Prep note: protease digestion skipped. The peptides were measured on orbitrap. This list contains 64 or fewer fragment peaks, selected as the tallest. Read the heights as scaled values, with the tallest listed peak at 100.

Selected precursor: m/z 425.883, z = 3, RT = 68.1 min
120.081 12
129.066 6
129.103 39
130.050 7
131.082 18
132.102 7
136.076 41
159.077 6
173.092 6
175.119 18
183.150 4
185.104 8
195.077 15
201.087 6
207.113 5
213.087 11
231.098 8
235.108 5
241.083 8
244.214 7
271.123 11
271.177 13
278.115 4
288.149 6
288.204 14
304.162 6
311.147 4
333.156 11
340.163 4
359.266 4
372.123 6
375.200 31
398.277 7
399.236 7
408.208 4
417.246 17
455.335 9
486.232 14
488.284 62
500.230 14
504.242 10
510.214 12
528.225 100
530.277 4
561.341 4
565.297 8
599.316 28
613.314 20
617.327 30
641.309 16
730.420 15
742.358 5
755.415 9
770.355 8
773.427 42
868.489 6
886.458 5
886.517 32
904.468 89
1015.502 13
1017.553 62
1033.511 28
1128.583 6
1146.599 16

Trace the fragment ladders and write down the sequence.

Precursor: m/z 425.883; charge: 3+; neutral mass: 1274.627 Da.

The y-ion series, read from the C-terminus, with a start of 19.018 (water plus a proton):
y1 132.102: +113.084 = L/I
y2 288.204: +156.102 = R
y3 417.246: +129.042 = E
y4 488.284: +71.038 = A
y5 617.327: +129.043 = E
y7 886.517: +269.190 = a gap, perhaps L/I + R
y8 1017.553: +131.036 = M
y9 1146.599: +129.046 = E
The whole peptide (MH+) lies 129.04 above the last y ion, matching E

From these steps alone: EEM[269.190]EAERL. L stands for leucine or isoleucine, which have the same mass.

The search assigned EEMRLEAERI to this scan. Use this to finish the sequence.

269.190: RL, 269.185 by calculation
Whole peptide: calculated 1274.629 Da, measured 1274.627.

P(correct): 99%
Peak labels: 528.225 b4-H2O; 488.284 y4; 1017.553 y8; 886.517 y7; 617.327 y5; 599.316 y5-H2O; 417.246 y3; 1146.599 y9; 641.309 b5-H2O; 288.204 y2; 486.232 int. EAER; 271.177 y2-NH3; 231.098 a2; 770.355 b6-H2O; 241.083 b2-H2O; 132.102 y1; 399.236 y3-H2O; 1128.583 y9-H2O; 288.149 int. MR; 201.087 int. EA; 173.092 int. EA-CO; 372.123 b3-H2O; 530.277 int. EMRL